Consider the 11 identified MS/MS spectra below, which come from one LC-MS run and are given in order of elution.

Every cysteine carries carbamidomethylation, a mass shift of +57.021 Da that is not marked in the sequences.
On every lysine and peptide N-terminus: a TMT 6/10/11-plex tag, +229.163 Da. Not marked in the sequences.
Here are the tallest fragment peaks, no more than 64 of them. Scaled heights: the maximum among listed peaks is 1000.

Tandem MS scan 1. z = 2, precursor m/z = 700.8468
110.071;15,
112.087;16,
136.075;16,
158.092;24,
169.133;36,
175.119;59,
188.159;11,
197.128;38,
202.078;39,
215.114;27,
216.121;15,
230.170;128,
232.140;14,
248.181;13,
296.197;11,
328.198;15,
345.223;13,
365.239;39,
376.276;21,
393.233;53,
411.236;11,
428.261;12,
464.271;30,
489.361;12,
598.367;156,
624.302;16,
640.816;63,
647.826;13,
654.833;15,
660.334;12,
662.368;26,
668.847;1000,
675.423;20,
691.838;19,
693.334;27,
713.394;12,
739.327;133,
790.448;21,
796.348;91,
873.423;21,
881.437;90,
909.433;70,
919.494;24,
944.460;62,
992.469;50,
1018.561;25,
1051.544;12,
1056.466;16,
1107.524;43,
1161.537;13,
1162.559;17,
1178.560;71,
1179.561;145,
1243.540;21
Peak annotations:
- imm R-NH3, 112.087
- imm Y, 136.075
- y1-NH3, 158.092
- y1, 175.119
- y2-NH3, 215.114
- intact tag, 230.170
- y2, 232.140
- y3-NH3, 328.198
- y3, 345.223
- a1, 365.239
- b1, 393.233
- y4-CH4SO, 428.261
- b2, 464.271
- y6-CH4SO, 598.367
- b3, 624.302
- y6, 662.368
- precursor-CH4SO++, 668.847
- precursor-H2O++, 691.838
- y7-CH4SO, 713.394
- b4, 739.327
- b5, 796.348
- y8-CH4SO, 873.423
- a6, 881.437
- b6, 909.433
- y9-CH4SO, 944.460
- b7-CH4SO, 992.469
- b7, 1056.466
Best hit: YACDGIM(ox)IGR
Assignment confidence: very high

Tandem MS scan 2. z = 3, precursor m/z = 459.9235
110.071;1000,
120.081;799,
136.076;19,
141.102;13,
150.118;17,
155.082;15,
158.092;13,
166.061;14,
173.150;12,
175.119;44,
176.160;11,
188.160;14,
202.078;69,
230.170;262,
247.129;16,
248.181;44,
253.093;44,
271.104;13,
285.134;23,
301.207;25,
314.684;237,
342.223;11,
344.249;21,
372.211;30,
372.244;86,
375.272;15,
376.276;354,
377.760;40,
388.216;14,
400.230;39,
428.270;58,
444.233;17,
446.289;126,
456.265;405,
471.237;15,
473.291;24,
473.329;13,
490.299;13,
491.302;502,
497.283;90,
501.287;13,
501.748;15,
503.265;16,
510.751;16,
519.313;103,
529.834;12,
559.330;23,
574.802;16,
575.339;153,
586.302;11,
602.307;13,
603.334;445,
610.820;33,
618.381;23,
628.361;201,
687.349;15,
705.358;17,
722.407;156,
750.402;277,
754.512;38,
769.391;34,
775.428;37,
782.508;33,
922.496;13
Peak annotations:
- imm H, 110.071
- imm F, 120.081
- intact tag, 230.170
- internal HD, 253.093
- internal FH, 285.134
- y3++, 314.684
- y1, 376.276
- y4++, 388.216
- a2, 428.270
- b5++, 444.233
- b2, 456.265
- y2-H2O, 473.291
- y2, 491.302
- b6++, 501.748
- a3, 575.339
- b3, 603.334
- y3, 628.361
- a4, 722.407
- b4, 750.402
- y4, 775.428
- y5, 922.496
Best hit: PEFFHDK
Assignment confidence: high

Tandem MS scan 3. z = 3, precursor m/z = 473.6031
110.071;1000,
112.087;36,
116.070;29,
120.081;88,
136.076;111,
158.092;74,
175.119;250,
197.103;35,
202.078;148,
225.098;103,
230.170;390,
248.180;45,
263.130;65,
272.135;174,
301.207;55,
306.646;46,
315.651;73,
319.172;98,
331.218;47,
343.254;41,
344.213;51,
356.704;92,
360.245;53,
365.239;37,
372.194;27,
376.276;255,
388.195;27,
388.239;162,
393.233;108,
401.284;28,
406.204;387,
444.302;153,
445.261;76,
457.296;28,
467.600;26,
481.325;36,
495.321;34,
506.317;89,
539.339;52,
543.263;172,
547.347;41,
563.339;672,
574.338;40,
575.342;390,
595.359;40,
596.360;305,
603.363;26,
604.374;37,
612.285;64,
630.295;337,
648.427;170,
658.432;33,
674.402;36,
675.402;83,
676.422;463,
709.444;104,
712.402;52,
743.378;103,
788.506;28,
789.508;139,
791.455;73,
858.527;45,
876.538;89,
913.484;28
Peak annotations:
- imm H, 110.071
- imm R-NH3, 112.087
- imm Y, 136.076
- y1-NH3, 158.092
- y1, 175.119
- internal SH-CO, 197.103
- internal SH, 225.098
- intact tag, 230.170
- y5-H2O++, 263.130
- y5++, 272.135
- y6-H2O++, 306.646
- y6++, 315.651
- y3, 319.172
- a1, 365.239
- y7++, 372.194
- y4-H2O, 388.195
- b1, 393.233
- y4, 406.204
- precursor-H2O+++, 467.600
- b2, 506.317
- y5, 543.263
- b3, 563.339
- y6-H2O, 612.285
- y6, 630.295
- a4, 648.427
- b4, 676.422
- y7, 743.378
- b5, 789.508
- b6-H2O, 858.527
- b6, 876.538
- y9, 913.484
Best hit: YLGILSHSGSR
Assignment confidence: very high

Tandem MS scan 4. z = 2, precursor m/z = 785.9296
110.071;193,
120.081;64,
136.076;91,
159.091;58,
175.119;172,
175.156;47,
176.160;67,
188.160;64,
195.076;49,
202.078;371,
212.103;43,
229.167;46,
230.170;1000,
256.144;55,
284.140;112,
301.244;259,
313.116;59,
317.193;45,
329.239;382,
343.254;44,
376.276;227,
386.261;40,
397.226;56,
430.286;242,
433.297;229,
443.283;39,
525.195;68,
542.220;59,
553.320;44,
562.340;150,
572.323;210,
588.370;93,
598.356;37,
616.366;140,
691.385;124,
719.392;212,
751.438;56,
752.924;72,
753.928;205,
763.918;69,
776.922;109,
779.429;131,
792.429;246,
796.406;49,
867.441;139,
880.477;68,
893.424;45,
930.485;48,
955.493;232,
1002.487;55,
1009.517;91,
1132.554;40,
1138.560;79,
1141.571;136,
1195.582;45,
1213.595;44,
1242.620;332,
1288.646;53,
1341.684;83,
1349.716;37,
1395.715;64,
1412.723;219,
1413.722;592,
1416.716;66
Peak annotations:
- imm Y, 136.076
- imm W, 159.091
- intact tag, 230.170
- a1, 301.244
- b1, 329.239
- y1, 376.276
- b2, 430.286
- y2, 433.297
- y3, 562.340
- a3, 588.370
- b3-H2O, 598.356
- b3, 616.366
- y4, 691.385
- a4, 751.438
- precursor-H2O++, 776.922
- b4, 779.429
- y5, 792.429
- b5, 880.477
- y6, 955.493
- b6, 1009.517
- b7, 1138.560
- y7, 1141.571
- b8, 1195.582
- y8, 1242.620
Best hit: VTWYTEEGK
Assignment confidence: very high

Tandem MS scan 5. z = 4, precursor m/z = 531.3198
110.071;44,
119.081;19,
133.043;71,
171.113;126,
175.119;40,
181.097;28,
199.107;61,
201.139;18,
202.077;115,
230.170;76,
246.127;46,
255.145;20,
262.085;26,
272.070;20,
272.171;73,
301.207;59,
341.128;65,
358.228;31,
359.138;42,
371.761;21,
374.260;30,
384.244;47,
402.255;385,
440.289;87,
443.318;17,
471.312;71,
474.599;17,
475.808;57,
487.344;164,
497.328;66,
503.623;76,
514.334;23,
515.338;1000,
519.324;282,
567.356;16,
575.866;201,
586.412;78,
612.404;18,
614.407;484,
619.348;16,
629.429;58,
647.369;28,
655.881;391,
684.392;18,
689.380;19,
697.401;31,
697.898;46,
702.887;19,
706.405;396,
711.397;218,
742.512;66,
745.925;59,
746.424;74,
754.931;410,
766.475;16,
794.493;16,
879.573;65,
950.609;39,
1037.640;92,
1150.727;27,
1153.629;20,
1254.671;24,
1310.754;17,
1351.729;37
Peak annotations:
- imm H, 110.071
- imm C(cam), 133.043
- internal PT-CO, 171.113
- y1, 175.119
- internal PT-H2O, 181.097
- internal PT, 199.107
- intact tag, 230.170
- y2-NH3, 255.145
- internal TC, 262.085
- y2, 272.171
- b1, 301.207
- internal PTC-H2O, 341.128
- internal PTC, 359.138
- y4++, 371.761
- a2, 374.260
- y8+++, 384.244
- b2, 402.255
- y5++, 440.289
- y6++, 475.808
- a3, 487.344
- b3-H2O, 497.328
- y11+++, 503.623
- b3, 515.338
- y7++, 519.324
- y8-NH3++, 567.356
- y8++, 575.866
- a4, 586.412
- y3-NH3, 612.404
- b4, 614.407
- y3, 629.429
- y9-NH3++, 647.369
- y9++, 655.881
- y10-H2O++, 697.401
- y10-NH3++, 697.898
- y10++, 706.405
- y4, 742.512
- y11-H2O++, 745.925
- y11-NH3++, 746.424
- y11++, 754.931
- b6-H2O, 794.493
- y5, 879.573
- y6, 950.609
- y7, 1037.640
- y8, 1150.727
- y9, 1310.754
Best hit: ATLVPTCLSAHLKPR
Assignment confidence: very high

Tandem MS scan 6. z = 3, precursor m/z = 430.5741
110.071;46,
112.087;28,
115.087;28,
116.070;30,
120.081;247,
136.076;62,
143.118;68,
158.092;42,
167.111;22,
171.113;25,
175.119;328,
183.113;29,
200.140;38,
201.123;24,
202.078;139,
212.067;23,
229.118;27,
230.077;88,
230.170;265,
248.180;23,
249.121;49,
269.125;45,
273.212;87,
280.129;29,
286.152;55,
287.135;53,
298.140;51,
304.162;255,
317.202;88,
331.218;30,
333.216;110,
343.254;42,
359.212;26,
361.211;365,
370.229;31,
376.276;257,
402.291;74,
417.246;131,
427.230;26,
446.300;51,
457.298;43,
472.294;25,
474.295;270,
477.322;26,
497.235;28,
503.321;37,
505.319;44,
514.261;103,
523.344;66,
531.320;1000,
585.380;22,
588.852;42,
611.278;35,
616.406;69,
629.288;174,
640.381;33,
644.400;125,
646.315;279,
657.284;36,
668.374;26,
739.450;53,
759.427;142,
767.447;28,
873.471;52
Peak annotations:
- imm R-NH3, 112.087
- internal LG-CO, 143.118
- y1-NH3, 158.092
- internal LG, 171.113
- y1, 175.119
- internal LD-CO, 201.123
- internal LD, 229.118
- internal DN, 230.077
- intact tag, 230.170
- y2-H2O, 286.152
- y2-NH3, 287.135
- y2, 304.162
- a1, 333.216
- b1, 361.211
- y3, 417.246
- a2, 446.300
- b2, 474.295
- a3, 503.321
- y4-NH3, 514.261
- b3, 531.320
- a4, 616.406
- y5-NH3, 629.288
- b4, 644.400
- y5, 646.315
- b5, 759.427
- b6, 873.471
Best hit: MLGLDNIER
Assignment confidence: very high

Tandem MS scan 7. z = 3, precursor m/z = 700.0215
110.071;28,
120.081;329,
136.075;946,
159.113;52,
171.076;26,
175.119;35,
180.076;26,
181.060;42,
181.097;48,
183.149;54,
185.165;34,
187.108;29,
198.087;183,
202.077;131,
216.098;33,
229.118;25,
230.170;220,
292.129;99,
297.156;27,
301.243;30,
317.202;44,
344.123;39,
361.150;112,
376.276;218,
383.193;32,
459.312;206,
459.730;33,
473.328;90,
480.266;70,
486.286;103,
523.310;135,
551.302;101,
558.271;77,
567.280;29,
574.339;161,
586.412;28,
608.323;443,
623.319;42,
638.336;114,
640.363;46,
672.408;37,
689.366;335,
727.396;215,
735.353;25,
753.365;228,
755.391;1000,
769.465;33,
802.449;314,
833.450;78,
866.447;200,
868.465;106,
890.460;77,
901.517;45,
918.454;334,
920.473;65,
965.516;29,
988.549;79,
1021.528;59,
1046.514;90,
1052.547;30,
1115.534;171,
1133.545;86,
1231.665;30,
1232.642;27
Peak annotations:
- imm F, 120.081
- imm Y, 136.075
- internal SV-CO, 159.113
- internal SV, 187.108
- internal QS-H2O, 198.087
- internal QS, 216.098
- internal ID, 229.118
- intact tag, 230.170
- internal YQ, 292.129
- b1, 317.202
- y1, 376.276
- y2-CH4SO, 459.312
- b2, 480.266
- y2, 523.310
- b3, 551.302
- y3-CH4SO, 574.339
- b4, 608.323
- y3, 638.336
- y4-CH4SO, 689.366
- a5, 727.396
- y4-H2O, 735.353
- y4, 753.365
- b5, 755.391
- y5-CH4SO, 802.449
- y5, 866.447
- a6, 890.460
- y6-CH4SO, 901.517
- b6, 918.454
- y6, 965.516
- y7-CH4SO, 988.549
- b7, 1046.514
- y7, 1052.547
- b8-H2O, 1115.534
- b8, 1133.545
Best hit: SYAGFYQSVIDDM(ox)K
Assignment confidence: very high

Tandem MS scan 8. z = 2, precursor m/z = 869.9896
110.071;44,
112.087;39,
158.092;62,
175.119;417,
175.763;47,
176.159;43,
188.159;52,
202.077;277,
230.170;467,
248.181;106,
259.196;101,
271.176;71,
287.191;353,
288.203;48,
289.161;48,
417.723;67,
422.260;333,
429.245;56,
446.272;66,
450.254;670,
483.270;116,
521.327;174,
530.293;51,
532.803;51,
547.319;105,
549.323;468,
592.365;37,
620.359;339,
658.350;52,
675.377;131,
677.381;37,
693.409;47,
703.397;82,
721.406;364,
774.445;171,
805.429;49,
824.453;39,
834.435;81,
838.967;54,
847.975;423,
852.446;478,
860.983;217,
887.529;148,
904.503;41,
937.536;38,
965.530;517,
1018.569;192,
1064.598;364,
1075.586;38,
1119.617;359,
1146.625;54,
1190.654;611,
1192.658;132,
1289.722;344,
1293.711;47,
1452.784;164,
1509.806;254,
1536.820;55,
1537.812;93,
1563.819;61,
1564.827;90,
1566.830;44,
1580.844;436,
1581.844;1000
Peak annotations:
- imm R-NH3, 112.087
- y1-NH3, 158.092
- y1, 175.119
- intact tag, 230.170
- a1, 259.196
- y2-NH3, 271.176
- b1, 287.191
- y2, 288.203
- a2, 422.260
- y4-NH3, 429.245
- y4, 446.272
- b2, 450.254
- a3, 521.327
- y5-NH3, 530.293
- y5, 547.319
- b3, 549.323
- a4, 592.365
- b4, 620.359
- y6-NH3, 658.350
- y6, 675.377
- a5, 693.409
- b5-H2O, 703.397
- b5, 721.406
- y7, 774.445
- a6, 824.453
- b6-H2O, 834.435
- b6, 852.446
- precursor-H2O++, 860.983
- y8, 887.529
- a7, 937.536
- b7, 965.530
- y9, 1018.569
- b8, 1064.598
- y10, 1119.617
- y11, 1190.654
- b9, 1192.658
- y12, 1289.722
- b10, 1293.711
- y13, 1452.784
Best hit: GYVATMLVQTGTLR
Assignment confidence: very high

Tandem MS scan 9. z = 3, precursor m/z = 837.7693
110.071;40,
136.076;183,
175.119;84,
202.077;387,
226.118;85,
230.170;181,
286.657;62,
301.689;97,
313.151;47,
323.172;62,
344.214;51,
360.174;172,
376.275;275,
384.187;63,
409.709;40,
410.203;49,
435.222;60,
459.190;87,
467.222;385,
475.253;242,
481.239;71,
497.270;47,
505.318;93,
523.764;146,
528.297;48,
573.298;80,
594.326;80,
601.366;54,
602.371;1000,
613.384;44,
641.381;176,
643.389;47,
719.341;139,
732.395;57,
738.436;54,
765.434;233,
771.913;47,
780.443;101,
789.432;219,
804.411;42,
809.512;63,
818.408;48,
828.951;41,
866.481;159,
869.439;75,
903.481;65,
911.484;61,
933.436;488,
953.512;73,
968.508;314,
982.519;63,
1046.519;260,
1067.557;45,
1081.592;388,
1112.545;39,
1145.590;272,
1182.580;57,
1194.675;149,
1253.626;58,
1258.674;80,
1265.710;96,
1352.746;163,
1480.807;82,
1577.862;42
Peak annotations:
- imm Y, 136.076
- intact tag, 230.170
- y3++, 301.689
- b1, 344.214
- y1, 376.275
- internal PM(ox)VD, 459.190
- b2, 475.253
- y2, 505.318
- y3, 602.371
- b4, 719.341
- y4, 765.434
- b5, 818.408
- y5, 866.481
- b6-CH4SO, 869.439
- b6, 933.436
- y6, 953.512
- b7-CH4SO, 982.519
- b7, 1046.519
- y7, 1067.557
- b8-CH4SO, 1081.592
- b8, 1145.590
- y8, 1182.580
- b9-CH4SO, 1194.675
- y9, 1253.626
- b9, 1258.674
- b10-CH4SO, 1265.710
Best hit: NMPM(ox)VDLVIADNSTYPEK
Assignment confidence: very high

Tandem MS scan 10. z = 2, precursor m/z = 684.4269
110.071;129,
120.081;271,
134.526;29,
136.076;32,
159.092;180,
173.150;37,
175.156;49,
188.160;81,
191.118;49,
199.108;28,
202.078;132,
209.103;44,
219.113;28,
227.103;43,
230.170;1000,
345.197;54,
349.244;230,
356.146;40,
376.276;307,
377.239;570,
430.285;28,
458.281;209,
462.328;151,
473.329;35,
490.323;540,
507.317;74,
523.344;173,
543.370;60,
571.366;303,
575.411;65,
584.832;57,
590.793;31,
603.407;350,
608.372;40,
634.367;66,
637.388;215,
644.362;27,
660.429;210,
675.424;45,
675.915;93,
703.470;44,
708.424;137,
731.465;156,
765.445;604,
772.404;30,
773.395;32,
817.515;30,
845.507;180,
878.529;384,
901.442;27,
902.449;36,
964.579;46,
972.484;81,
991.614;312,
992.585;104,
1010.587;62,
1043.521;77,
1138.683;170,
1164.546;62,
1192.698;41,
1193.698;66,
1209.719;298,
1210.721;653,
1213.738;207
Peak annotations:
- imm F, 120.081
- intact tag, 230.170
- a1, 349.244
- y1, 376.276
- b1, 377.239
- a2, 462.328
- b2, 490.323
- y2, 523.344
- a3, 575.411
- b3, 603.407
- y3, 637.388
- b4, 660.429
- precursor-H2O++, 675.424
- precursor-NH3++, 675.915
- a5, 703.470
- y4, 708.424
- b5, 731.465
- y5, 765.445
- a6, 817.515
- b6, 845.507
- y6, 878.529
- a7, 964.579
- y7, 991.614
- b7, 992.585
Best hit: FLLGANFK
Assignment confidence: very high

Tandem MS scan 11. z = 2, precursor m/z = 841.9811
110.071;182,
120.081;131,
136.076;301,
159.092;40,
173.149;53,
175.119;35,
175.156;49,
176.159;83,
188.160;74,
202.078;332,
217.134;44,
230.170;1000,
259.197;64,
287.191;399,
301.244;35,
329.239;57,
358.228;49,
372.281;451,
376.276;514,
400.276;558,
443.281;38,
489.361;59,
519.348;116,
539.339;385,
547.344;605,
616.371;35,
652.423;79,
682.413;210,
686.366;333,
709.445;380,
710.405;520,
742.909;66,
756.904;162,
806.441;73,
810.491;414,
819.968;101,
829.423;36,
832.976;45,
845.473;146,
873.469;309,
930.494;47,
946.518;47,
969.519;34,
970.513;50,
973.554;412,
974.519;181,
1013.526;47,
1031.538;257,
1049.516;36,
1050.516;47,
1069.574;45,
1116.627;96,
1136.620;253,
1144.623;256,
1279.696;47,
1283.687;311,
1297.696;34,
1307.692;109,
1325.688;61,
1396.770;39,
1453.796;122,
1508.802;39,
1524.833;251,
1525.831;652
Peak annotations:
- imm F, 120.081
- imm Y, 136.076
- intact tag, 230.170
- a1, 259.197
- b1, 287.191
- a2, 372.281
- y1, 376.276
- b2, 400.276
- a3, 519.348
- y2, 539.339
- b3, 547.344
- y3, 652.423
- a4, 682.413
- y4, 709.445
- b4, 710.405
- y5, 810.491
- precursor-H2O++, 832.976
- a5, 845.473
- b5, 873.469
- a6, 946.518
- y6, 973.554
- b6, 974.519
- b7-H2O, 1013.526
- b7, 1031.538
- a8, 1116.627
- y7, 1136.620
- b8, 1144.623
- a9, 1279.696
- y8, 1283.687
- b9, 1307.692
- y9, 1396.770
Best hit: GIFYYTGLYK
Assignment confidence: very high

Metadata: Organism of origin: Chryseobacterium sp. P567. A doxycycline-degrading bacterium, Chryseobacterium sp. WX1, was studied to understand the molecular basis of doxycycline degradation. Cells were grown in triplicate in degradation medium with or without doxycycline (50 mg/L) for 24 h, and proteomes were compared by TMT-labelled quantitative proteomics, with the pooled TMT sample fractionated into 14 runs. Sample conditions: strain: WX1; material: cells; time: 24 h; medium: doxycycline degradation medium. Proteins were subjected to digestion with trypsin. Instrument used: Orbitrap Exploris 480. Fragmentation used: HCD.